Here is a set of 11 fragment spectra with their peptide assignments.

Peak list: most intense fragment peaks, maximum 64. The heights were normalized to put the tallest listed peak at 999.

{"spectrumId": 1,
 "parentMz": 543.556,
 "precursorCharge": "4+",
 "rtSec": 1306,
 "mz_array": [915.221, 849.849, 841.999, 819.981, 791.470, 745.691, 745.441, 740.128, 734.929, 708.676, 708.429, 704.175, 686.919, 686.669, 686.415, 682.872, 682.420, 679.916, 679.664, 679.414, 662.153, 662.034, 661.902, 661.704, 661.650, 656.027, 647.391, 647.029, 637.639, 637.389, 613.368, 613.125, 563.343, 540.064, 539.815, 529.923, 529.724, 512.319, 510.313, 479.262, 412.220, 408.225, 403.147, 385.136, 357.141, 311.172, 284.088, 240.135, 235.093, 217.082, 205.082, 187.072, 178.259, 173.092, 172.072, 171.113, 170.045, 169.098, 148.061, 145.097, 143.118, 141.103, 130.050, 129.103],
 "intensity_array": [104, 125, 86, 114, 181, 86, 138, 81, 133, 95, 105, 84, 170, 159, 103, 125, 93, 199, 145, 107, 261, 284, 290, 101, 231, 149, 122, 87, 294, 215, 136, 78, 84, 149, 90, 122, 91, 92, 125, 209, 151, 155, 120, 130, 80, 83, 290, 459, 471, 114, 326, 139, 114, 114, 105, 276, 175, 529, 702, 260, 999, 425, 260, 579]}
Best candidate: AVGNIKVTKSPQKSTVLTNGE (fairly confident)
Calculated mass: 2170.1957 Da
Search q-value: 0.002
Fragment matches:
148.06 y1 +E
205.08 y2 +G
171.11 b2 +AV
682.42 b7
819.98 b16 2+
130.05 y1-H2O
187.07 y2-H2O
403.15 y4-NH3
539.82 b11-NH3 2+
143.12 a2

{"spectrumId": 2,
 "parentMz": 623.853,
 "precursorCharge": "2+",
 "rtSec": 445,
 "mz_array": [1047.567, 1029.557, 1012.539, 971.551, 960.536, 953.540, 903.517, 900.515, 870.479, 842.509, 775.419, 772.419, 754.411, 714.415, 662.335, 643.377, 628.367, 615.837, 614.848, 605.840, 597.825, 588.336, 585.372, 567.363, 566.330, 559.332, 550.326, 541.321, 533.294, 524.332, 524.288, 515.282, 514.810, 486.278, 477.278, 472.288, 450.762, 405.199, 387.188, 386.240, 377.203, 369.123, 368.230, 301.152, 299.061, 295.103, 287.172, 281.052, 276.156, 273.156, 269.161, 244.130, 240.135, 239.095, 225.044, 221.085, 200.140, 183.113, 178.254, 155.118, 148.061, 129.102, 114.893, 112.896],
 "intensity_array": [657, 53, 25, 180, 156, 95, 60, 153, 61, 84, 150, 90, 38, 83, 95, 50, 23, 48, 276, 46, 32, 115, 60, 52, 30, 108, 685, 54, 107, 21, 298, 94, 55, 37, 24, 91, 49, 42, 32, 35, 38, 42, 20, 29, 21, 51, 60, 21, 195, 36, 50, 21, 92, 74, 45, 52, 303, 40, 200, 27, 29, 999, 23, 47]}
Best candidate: AKSGKLEKEKE (confident)
Calculated mass: 1245.6929 Da
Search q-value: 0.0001
Fragment matches:
148.06 y1 +E
276.16 y2 +K
405.20 y3 +E
533.29 y4 +K
662.34 y5 +E
775.42 y6 +L
903.52 y7 +K
960.54 y8 +G
1047.57 y9 +S
524.29 y9 2+
588.34 y10 2+ +K
200.14 b2 +AK
287.17 b3 +S
472.29 b5 +GK
585.37 b6 +L
714.42 b7 +E
842.51 b8 +K
971.55 b9 +E
486.28 b9 2+
550.33 b10 2+ +K
387.19 y3-H2O
515.28 y4-H2O
1029.56 y9-H2O
183.11 b2-NH3
269.16 b3-H2O
567.36 b6-H2O
953.54 b9-H2O
477.28 b9-H2O 2+
541.32 b10-H2O 2+
614.85 p-H2O 2+
273.16 internal KSG
368.23 internal KEK-H2O
386.24 internal KEK

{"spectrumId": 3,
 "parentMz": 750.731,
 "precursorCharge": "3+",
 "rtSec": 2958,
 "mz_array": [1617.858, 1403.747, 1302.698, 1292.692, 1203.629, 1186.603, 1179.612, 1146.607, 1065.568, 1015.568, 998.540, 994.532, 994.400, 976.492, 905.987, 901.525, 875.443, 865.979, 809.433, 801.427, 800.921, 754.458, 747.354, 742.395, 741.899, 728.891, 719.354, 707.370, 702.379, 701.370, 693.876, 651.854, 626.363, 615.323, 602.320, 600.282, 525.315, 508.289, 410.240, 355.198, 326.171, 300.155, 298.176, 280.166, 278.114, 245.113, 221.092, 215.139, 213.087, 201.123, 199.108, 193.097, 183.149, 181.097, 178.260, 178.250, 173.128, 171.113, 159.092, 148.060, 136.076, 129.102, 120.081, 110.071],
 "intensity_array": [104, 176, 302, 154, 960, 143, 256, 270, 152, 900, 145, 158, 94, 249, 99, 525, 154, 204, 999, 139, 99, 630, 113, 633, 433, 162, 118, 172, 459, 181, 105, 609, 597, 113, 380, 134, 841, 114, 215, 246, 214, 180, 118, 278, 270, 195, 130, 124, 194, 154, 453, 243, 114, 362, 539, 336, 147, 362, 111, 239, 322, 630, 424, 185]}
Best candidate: GYGLEIPDILNASNLKTFRE (fairly confident)
Calculated mass: 2249.1692 Da
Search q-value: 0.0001
Fragment matches:
148.06 y1 +E
994.53 y8
1065.57 y9 +A
1179.61 y10 +N
1292.69 y11 +L
1617.86 y14 +PDI
809.43 y14 2+
865.98 y15 2+ +I
221.09 b2 +GY
278.11 b3 +G
800.92 y14-NH3 2+
193.10 a2
300.16 internal GLE
326.17 internal IPD
120.08 imm. F
136.08 imm. Y
801.43 y14-NH3 2+ M+1

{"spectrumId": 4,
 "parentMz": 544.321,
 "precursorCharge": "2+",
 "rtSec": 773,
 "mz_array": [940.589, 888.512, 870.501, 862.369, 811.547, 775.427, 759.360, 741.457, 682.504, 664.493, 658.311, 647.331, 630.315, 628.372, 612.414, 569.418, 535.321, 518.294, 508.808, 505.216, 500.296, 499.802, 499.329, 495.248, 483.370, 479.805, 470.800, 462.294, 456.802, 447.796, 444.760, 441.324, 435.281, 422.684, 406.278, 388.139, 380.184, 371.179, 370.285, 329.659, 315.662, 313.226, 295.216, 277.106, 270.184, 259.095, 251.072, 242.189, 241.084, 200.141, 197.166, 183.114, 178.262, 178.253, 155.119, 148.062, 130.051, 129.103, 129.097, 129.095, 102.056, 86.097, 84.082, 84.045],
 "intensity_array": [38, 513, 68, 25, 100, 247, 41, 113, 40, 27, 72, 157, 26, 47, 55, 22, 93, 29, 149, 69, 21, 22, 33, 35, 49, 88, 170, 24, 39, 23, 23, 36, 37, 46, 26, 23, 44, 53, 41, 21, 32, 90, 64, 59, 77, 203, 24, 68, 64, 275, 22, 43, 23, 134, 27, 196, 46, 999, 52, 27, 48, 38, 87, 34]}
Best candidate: AKLKKLEEE (confident)
Calculated mass: 1086.6285 Da
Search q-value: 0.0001
Fragment matches:
148.06 y1 +E
277.11 y2 +E
647.33 y5 +KLE
775.43 y6 +K
888.51 y7 +L
444.76 y7 2+
508.81 y8 2+ +K
200.14 b2 +AK
313.23 b3 +L
441.32 b4 +K
569.42 b5 +K
682.50 b6 +L
811.55 b7 +E
406.28 b7 2+
940.59 b8 +E
470.80 b8 2+
130.05 y1-H2O
259.10 y2-H2O
388.14 y3-H2O
870.50 y7-H2O
499.80 y8-H2O 2+
500.30 y8-NH3 2+
183.11 b2-NH3
295.22 b3-H2O
664.49 b6-H2O
535.32 p-H2O 2+
242.19 internal KL
370.29 internal KLK
483.37 internal LKKL
499.33 internal KKLE
84.05 imm. E-H2O
84.08 imm. K-NH3
86.10 imm. L/I
102.06 imm. E

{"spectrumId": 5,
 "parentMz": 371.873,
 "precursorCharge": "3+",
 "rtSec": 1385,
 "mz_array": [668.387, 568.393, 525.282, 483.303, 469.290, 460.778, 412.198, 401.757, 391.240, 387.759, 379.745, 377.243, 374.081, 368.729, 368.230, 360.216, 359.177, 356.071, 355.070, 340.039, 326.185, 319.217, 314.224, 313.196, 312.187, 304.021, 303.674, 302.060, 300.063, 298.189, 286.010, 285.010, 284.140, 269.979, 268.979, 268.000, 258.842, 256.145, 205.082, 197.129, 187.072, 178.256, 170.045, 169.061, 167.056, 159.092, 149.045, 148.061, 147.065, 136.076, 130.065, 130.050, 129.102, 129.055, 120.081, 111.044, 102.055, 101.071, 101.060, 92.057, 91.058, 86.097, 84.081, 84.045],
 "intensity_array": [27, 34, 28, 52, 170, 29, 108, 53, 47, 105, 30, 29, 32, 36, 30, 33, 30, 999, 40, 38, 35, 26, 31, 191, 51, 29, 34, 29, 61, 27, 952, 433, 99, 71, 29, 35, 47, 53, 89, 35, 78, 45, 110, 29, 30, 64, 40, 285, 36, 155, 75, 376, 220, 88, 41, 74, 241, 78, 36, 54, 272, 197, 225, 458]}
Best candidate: KKPWQLQGE (confident)
Calculated mass: 1112.5978 Da
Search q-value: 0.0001
Fragment matches:
148.06 y1 +E
205.08 y2 +G
129.10 b2 2+ +KK
668.39 b5 +PWQ
391.24 b6 2+ +L
130.05 y1-H2O
187.07 y2-H2O
326.19 b5-NH3 2+
84.05 imm. E-H2O
84.08 imm. K-NH3
86.10 imm. L/I
101.07 imm. Q
102.06 imm. E
159.09 imm. W

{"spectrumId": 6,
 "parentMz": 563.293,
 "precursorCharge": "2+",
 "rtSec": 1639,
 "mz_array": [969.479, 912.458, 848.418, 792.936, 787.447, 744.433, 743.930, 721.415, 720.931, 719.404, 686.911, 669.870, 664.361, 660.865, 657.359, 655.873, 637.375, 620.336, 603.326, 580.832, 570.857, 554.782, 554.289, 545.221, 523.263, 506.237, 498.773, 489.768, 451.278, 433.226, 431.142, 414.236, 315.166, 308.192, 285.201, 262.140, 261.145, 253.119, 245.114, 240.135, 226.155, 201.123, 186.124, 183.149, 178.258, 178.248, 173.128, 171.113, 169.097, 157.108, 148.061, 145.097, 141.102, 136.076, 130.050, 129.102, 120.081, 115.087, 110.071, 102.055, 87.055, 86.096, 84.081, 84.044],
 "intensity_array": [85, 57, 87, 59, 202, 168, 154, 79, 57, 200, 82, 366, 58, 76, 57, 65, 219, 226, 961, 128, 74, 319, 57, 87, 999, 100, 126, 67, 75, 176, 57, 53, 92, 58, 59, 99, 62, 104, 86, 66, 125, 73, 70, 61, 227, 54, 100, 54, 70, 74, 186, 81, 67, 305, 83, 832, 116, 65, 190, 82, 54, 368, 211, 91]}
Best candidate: RGPPDWRLE (confident)
Calculated mass: 1124.5727 Da
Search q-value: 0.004
Fragment matches:
148.06 y1 +E
261.15 y2 +L
603.33 y4 +WR
912.46 y7 +PPD
969.48 y8 +G
523.26 b5
433.23 b7 2+ +WR
489.77 b8 2+ +L
130.05 y1-H2O
506.24 b5-NH3
848.42 b7-NH3
554.29 p-H2O 2+
554.78 p-NH3 2+
84.04 imm. E-H2O
86.10 imm. L/I
102.06 imm. E

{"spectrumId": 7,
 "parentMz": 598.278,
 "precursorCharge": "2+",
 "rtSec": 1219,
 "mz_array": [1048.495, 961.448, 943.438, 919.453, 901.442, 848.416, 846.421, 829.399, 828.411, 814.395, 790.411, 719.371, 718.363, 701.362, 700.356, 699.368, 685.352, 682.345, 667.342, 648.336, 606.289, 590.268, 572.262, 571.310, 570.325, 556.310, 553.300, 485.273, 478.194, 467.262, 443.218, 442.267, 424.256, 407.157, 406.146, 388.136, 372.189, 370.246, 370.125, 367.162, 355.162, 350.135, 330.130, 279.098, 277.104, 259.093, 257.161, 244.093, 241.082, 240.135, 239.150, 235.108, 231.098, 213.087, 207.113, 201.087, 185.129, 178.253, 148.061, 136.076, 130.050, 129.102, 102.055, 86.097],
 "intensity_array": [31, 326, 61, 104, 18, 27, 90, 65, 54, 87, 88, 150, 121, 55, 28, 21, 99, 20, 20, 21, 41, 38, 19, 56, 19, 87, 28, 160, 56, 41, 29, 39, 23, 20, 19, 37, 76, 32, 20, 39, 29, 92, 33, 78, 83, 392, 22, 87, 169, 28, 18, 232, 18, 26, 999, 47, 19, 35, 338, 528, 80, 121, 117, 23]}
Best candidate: AYDQKIAEEE (confident)
Calculated mass: 1194.5404 Da
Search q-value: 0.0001
Fragment matches:
148.06 y1 +E
277.10 y2 +E
406.15 y3 +E
590.27 y5 +IA
718.36 y6 +K
846.42 y7 +Q
961.45 y8 +D
235.11 b2 +AY
350.14 b3 +D
478.19 b4 +Q
606.29 b5 +K
719.37 b6 +I
790.41 b7 +A
919.45 b8 +E
1048.50 b9 +E
130.05 y1-H2O
259.09 y2-H2O
388.14 y3-H2O
572.26 y5-H2O
700.36 y6-H2O
828.41 y7-H2O
829.40 y7-NH3
943.44 y8-H2O
701.36 b6-H2O
901.44 b8-H2O
207.11 a2
185.13 internal IA
201.09 internal AE
244.09 internal DQ
257.16 internal QK
279.10 internal YD
330.13 internal AEE
370.25 internal QKI
372.19 internal DQK
407.16 internal YDQ
442.27 internal KIAE
443.22 internal IAEE
485.27 internal DQKI
86.10 imm. L/I
102.06 imm. E
136.08 imm. Y

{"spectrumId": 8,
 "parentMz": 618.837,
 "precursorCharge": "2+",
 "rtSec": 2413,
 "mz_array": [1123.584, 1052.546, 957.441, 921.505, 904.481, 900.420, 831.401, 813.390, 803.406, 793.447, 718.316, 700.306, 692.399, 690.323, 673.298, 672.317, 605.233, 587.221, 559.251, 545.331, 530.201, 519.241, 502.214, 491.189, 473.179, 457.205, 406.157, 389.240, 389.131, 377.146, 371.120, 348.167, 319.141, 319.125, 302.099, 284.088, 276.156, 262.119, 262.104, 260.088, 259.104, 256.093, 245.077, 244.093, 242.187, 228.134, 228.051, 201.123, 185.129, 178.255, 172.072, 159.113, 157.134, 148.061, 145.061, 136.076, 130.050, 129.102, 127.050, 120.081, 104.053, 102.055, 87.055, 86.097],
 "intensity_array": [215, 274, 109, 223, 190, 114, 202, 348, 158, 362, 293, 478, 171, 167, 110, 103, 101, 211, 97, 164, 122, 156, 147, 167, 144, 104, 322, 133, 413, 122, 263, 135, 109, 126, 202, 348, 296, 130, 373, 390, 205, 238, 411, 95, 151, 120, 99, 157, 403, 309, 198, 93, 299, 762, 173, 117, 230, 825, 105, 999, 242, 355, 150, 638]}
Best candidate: LAMQTFGVLKE (confident)
Calculated mass: 1235.6584 Da
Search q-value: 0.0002
Fragment matches:
148.06 y1 +E
276.16 y2 +K
389.24 y3 +L
545.33 y5 +GV
692.40 y6 +F
793.45 y7 +T
921.51 y8 +Q
1052.55 y9 +M
1123.58 y10 +A
185.13 b2 +LA
130.05 y1-H2O
904.48 y8-NH3
831.40 b8-NH3
157.13 a2
86.10 imm. L/I
102.06 imm. E
104.05 imm. M
120.08 imm. F

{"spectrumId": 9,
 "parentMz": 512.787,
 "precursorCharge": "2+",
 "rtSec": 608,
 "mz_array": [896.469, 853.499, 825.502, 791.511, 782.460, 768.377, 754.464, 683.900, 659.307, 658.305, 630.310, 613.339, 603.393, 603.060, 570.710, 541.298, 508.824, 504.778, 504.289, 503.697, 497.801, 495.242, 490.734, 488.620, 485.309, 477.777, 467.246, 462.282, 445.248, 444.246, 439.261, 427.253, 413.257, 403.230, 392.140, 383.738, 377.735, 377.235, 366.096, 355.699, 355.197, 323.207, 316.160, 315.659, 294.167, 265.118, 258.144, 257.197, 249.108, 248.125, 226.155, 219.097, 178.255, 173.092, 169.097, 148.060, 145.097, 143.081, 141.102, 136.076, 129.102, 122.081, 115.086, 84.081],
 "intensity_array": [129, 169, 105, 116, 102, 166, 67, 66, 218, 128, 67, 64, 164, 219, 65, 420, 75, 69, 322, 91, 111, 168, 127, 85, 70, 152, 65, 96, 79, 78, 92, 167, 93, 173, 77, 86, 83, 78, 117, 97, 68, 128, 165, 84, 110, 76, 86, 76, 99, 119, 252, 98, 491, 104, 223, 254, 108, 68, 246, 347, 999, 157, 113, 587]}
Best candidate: KKIDKYTE (fairly confident)
Calculated mass: 1023.5601 Da
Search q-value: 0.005
Fragment matches:
148.06 y1 +E
249.11 y2 +T
768.38 y6
896.47 y7 +K
257.20 b2 +KK
485.31 b4 +ID
439.26 b7 2+ +KYT
84.08 imm. K-NH3
136.08 imm. Y

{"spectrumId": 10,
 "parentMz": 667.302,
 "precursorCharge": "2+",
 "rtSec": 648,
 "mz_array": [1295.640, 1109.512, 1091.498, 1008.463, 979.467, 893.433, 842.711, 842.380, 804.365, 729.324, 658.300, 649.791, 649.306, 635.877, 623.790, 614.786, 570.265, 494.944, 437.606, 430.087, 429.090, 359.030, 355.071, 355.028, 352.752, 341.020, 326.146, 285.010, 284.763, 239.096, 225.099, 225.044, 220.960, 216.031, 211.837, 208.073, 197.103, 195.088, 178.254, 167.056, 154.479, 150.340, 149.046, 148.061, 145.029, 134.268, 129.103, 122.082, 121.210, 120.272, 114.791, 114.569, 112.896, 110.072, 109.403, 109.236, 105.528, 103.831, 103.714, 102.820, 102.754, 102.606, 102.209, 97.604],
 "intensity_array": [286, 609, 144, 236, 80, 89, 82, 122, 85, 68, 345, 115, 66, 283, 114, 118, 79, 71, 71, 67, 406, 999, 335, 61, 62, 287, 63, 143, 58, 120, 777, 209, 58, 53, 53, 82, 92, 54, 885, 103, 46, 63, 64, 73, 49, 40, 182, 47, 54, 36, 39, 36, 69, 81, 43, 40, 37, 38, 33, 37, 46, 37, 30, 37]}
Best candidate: SHTDSLRNSSTE (fairly confident)
Calculated mass: 1332.5906 Da
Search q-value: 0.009
Fragment matches:
148.06 y1 +E
893.43 y8
1008.46 y9 +D
1109.51 y10 +T
623.79 y11 2+ +H
225.10 b2 +SH
326.15 b3 +T
1091.50 y10-H2O
614.79 y11-H2O 2+
197.10 a2
658.30 p-H2O 2+
110.07 imm. H

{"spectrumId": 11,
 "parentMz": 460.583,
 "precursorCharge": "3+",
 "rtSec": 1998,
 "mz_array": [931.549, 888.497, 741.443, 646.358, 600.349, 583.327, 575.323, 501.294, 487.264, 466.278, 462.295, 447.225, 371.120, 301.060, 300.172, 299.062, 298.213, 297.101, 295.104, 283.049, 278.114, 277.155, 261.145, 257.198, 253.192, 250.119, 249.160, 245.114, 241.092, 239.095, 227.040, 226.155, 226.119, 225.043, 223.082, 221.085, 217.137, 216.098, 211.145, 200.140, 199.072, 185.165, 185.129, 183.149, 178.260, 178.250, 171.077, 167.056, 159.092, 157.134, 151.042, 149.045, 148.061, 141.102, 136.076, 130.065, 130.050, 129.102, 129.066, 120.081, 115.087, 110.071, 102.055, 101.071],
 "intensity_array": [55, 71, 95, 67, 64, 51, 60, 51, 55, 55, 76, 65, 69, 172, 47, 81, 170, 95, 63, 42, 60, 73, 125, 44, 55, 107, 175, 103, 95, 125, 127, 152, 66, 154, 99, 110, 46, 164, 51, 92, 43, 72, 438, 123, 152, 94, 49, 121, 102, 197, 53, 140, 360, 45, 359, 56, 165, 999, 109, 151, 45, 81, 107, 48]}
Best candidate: TNYLNKAKWLE (confident)
Calculated mass: 1378.7245 Da
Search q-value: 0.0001
Fragment matches:
148.06 y1 +E
261.15 y2 +L
447.23 y3 +W
575.32 y4 +K
646.36 y5 +A
888.50 y7 +NK
501.29 y8 2+ +L
216.10 b2 +TN
130.05 y1-H2O
199.07 b2-NH3
102.06 imm. E
136.08 imm. Y
159.09 imm. W

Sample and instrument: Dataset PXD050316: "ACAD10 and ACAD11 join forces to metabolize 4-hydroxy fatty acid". The sample derives from Homo sapiens. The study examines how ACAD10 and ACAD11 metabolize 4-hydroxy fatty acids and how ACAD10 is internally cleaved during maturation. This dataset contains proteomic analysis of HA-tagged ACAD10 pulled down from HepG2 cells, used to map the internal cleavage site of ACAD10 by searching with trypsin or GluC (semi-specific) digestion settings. Recorded for this sample: material: cell lysate affinity pull-down; extract: anti-HA pull-down. Proteins were proteolysed with Glu-C. Fragmentation was carried out by HCD, with Orbitrap Fusion Lumos as the instrument.